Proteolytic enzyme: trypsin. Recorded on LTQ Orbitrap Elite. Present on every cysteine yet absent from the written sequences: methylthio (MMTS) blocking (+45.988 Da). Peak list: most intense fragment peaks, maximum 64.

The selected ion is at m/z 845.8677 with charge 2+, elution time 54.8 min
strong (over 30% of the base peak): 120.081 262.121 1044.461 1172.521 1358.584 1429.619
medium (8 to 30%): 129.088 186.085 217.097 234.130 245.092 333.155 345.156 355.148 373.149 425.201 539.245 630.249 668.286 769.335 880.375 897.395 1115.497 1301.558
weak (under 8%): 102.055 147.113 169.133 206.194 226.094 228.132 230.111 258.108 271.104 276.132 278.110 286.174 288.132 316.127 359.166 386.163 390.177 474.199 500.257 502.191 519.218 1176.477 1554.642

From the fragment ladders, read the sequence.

Precursor (2+) at m/z 845.8677: neutral mass 1689.721 Da.

y ladder from the C-terminus, baseline water + proton = 19.018:
y1 147.113: +128.095 = K
y3 425.201: +278.088 = tentatively D + Y, or M + M(+15.99), order unknown
y4 539.245: +114.044 = N
y5 668.286: +129.041 = E
y6 769.335: +101.049 = T
y7 897.395: +128.060 = Q
y8 1044.461: +147.066 = F
y9 1115.497: +71.036 = A
y10 1172.521: +57.024 = G
y11 1301.558: +129.037 = E
y12 1358.584: +57.026 = G
Step from the final y ion to the whole peptide (MH+): 332.14 = an unread stretch

Reading the b ions from the N-terminus, with a proton (1.007) as the start:
b2 262.121: +261.114 = tentatively F + N, order unknown
b3 333.155: +71.034 = A
b4 390.177: +57.022 = G
b5 519.218: +129.041 = E

That gives [261.114 Da]AGEGAFQTEN[278.088 Da]K; these steps do not settle the rest.

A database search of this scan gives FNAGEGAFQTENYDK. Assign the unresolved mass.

261.114: FN, 261.111 by calculation
278.088: YD, 278.090 by calculation
The whole peptide comes to 1689.727 Da, against 1689.721 measured.

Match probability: 0.98
Assigned peaks: b2 at 262.121; y10 at 1172.521; imm F at 120.081; y8 at 1044.461; y12 at 1358.584; y6 at 769.335; b3 at 333.155; y7 at 897.395; y4 at 539.245; y9 at 1115.497; y11 at 1301.558; b2-NH3 at 245.092; b4-NH3 at 373.149; y5 at 668.286; y3 at 425.201; y7-NH3 at 880.375; b7-NH3 at 630.249; y1 at 147.113; b4 at 390.177; b5-NH3 at 502.191; AGE internal at 258.108; b5 at 519.218; FQ internal at 276.132; b3-NH3 at 316.127; QT internal at 230.111; imm E at 102.055; NY internal at 278.110